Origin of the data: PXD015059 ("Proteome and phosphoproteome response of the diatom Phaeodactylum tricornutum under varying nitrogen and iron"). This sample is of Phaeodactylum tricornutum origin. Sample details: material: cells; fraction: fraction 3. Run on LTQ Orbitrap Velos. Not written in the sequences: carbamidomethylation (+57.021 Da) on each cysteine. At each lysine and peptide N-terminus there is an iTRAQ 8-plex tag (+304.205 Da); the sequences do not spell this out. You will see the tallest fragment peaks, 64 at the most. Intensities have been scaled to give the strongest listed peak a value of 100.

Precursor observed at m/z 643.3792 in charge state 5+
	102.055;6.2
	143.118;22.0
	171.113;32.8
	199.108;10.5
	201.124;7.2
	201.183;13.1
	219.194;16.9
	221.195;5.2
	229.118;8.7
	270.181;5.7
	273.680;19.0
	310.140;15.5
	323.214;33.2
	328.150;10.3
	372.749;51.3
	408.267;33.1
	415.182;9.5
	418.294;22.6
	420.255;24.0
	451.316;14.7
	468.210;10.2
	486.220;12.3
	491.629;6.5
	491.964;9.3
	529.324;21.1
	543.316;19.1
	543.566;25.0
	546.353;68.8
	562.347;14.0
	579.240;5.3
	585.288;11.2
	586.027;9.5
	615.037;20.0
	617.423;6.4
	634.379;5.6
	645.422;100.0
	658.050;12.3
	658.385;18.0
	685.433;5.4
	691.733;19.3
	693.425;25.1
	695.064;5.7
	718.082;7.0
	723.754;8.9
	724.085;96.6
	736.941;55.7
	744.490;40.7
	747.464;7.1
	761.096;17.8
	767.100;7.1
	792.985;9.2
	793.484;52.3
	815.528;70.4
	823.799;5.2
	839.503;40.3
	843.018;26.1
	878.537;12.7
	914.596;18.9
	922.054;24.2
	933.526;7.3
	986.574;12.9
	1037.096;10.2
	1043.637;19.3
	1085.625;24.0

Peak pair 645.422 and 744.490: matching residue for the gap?
The distance between the peaks is 99.068, which fits the residue mass of valine (V), 99.068.

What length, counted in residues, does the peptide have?
The peptide has 23 residues.

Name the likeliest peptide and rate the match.
LQVVAVEPTESAVLSGGKPGPHK (99%)

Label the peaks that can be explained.
102.055 imm. E, 143.118 int(VA-CO), 171.113 int(VA), 199.108 int(PT), 201.124 int(LS), 229.118 int(VE), 270.181 int(VVA), 310.140 int(EPT-H2O), 328.150 int(EPT), 415.182 int(PTES), 418.294 b1, 420.255 y5^2+, 451.316 y1, 486.220 int(PTESA), 491.629 y9^3+, 491.964 y9^3+ M+1, 529.324 y10^3+, 546.353 b2, 562.347 y11^3+, 585.288 int(PTESAV), 586.027 y12^3+, 615.037 y13^3+, 617.423 a3, 634.379 int(SGGK), 645.422 b3, 658.050 y14^3+, 658.385 y14^3+ M+1, 685.433 y3, 691.733 y15^3+, 693.425 y8^2+, 724.085 y16^3+, 736.941 y9^2+, 744.490 b4, 767.100 y17^3+, 793.484 y10^2+, 815.528 b5, 823.799 y19^3+, 839.503 y5, 843.018 y11^2+, 878.537 y12^2+, 914.596 b6, 922.054 y13^2+, 986.574 y14^2+, 1037.096 y15^2+, 1043.637 b7, 1085.625 y16^2+

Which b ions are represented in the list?
b1, b2, b3, b4, b5, b6 and b7.

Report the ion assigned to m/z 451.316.
The ion observed at m/z 451.316 is y1. It represents the last residue (K), charge 1+.

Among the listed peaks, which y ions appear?
y1, y3, y5, y8, y9, y10, y11, y12, y13, y14, y15, y16, y17 and y19.

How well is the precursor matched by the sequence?
From the calculated m/z, 643.3812, an error of -3.1 ppm follows.